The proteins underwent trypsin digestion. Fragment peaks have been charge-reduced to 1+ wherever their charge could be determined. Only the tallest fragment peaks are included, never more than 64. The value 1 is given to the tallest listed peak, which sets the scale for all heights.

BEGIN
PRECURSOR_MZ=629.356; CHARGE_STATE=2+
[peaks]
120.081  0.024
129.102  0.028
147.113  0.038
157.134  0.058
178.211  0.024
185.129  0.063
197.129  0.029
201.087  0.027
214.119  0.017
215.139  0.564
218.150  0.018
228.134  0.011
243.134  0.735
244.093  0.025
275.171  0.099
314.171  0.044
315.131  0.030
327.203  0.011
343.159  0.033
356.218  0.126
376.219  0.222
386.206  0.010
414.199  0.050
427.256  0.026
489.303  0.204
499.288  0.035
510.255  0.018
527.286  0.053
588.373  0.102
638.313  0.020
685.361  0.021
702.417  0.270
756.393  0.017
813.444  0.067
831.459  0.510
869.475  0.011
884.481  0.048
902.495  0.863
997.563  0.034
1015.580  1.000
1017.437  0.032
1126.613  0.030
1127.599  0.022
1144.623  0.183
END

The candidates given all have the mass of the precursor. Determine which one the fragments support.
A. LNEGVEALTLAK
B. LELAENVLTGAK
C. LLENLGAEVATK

Selected: B, LELAENVLTGAK. Matches among the b and y ions: 5 for A, 14 for B and 4 for C.

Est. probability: 0.99
Assigned peaks: 129.102 -> y1-H2O; 147.113 -> y1; 157.134 -> int. LA-CO; 185.129 -> int. LA; 201.087 -> int. AE; 214.119 -> int. NV; 215.139 -> a2; 218.150 -> y2; 243.134 -> b2; 244.093 -> int. EN; 275.171 -> y3; 314.171 -> int. ELA; 315.131 -> int. AEN; 327.203 -> int. NVL; 343.159 -> int. ENV; 356.218 -> b3; 376.219 -> y4; 414.199 -> int. AENV; 427.256 -> b4; 489.303 -> y5; 499.288 -> y10-H2O^2; 588.373 -> y6; 702.417 -> y7; 813.444 -> y8-H2O; 831.459 -> y8; 884.481 -> y9-H2O; 902.495 -> y9; 997.563 -> y10-H2O; 1015.580 -> y10; 1126.613 -> y11-H2O; 1127.599 -> y11-NH3; 1144.623 -> y11